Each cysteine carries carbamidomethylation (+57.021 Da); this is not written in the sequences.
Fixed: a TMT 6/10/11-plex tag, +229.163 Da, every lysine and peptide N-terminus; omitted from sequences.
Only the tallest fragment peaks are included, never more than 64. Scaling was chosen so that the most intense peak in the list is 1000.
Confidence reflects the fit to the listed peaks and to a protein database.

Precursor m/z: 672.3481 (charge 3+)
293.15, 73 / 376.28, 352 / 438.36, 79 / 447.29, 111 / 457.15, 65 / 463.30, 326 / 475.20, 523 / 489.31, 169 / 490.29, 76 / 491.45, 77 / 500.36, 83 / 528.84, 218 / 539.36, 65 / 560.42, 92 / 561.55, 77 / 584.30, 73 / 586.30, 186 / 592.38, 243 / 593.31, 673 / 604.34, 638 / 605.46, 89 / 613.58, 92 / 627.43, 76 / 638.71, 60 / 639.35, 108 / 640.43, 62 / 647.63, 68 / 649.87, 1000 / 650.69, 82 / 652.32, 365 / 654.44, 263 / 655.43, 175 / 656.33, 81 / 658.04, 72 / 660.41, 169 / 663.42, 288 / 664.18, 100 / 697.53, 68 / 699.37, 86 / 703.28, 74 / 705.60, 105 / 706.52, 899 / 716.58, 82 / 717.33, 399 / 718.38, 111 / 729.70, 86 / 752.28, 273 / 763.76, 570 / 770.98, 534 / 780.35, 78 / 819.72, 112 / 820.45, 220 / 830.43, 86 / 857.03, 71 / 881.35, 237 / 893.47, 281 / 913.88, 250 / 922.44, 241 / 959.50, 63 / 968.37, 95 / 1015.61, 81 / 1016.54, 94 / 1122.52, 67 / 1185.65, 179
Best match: VYSNSIYELLEN[Deamidated]GQR (0.85); else VYSNSIYELLENGQ[Deamidated]R (0.05)
The peaks do not settle the modification site.
PTMs: deamidation on N12; Molecular formula: C86[13C]4H140N21[15N]O30; Calculated monoisotopic mass: 2014.0210 Da; Share of listed intensity explained: 50%; Cleavages seen: 8 of 14; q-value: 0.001; Protein's organism: Homo sapiens
Annotated peaks (top candidate): 457.15 is y4-H2O, 475.20 is y4, 528.84 is b7++, 584.30 is b8-H2O++, 586.30 is y5-H2O, 593.31 is b8++, 604.34 is y5, 605.46 is y5 isotope, 649.87 is b9++, 697.53 is b10-H2O++, 699.37 is y6-H2O, 706.52 is b10++, 717.33 is y6, 718.38 is y6 isotope, 770.98 is b11++, 780.35 is b5, 830.43 is y7, 857.03 is b13++, 893.47 is b6, 959.50 is y8, 1122.52 is y9, 1185.65 is b8

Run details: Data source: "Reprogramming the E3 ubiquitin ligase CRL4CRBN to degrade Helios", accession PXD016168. The sample derives from Homo sapiens. Sample conditions: run type: fraction series; strain: Jurkat; material: cells; health: T-cell acute lymphoblastic leukemia cell line; time: 4 hours; tmt channels: vehicle (DMSO) x3, ALV1 1 µM, ALV2 1 µM; fraction: 9. The protein sample was treated with trypsin for digestion. Acquired on Orbitrap Fusion Lumos with CID. Fragment tolerance: 0.5 m/z.